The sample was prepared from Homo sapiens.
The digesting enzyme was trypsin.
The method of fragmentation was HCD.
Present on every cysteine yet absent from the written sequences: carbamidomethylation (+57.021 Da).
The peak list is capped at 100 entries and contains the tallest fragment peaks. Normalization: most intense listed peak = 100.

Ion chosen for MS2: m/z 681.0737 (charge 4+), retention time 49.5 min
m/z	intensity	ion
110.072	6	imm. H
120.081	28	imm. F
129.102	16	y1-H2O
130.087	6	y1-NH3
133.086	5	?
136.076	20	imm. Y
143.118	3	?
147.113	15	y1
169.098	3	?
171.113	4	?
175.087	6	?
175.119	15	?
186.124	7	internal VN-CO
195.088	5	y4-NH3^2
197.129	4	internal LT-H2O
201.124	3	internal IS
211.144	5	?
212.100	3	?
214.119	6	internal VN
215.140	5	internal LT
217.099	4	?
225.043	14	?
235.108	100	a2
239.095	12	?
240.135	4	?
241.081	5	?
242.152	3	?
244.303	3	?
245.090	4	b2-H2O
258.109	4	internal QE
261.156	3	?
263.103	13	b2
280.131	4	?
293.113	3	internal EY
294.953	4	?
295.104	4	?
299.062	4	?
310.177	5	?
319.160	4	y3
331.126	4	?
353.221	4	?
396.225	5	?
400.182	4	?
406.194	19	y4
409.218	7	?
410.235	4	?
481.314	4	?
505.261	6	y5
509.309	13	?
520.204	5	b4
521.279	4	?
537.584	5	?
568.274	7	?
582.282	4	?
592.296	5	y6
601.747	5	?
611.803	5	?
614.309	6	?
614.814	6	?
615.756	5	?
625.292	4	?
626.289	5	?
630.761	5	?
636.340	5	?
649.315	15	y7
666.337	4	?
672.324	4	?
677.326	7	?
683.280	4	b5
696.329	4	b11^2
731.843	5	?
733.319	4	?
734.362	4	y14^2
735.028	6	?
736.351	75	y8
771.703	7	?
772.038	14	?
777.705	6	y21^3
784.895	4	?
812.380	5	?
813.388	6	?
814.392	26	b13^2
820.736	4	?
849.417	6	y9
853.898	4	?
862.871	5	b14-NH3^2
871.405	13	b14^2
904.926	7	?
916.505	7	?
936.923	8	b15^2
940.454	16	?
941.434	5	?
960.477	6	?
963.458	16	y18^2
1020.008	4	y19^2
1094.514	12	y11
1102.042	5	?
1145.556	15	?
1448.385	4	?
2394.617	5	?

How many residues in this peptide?
It has 24 residues.

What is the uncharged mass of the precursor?
Subtract 1.00728 from the m/z and multiply the result by 4: 2720.266 Da.

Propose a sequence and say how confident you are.
DFQEYLTQQTHHVNMISGSVSGDK - 0.99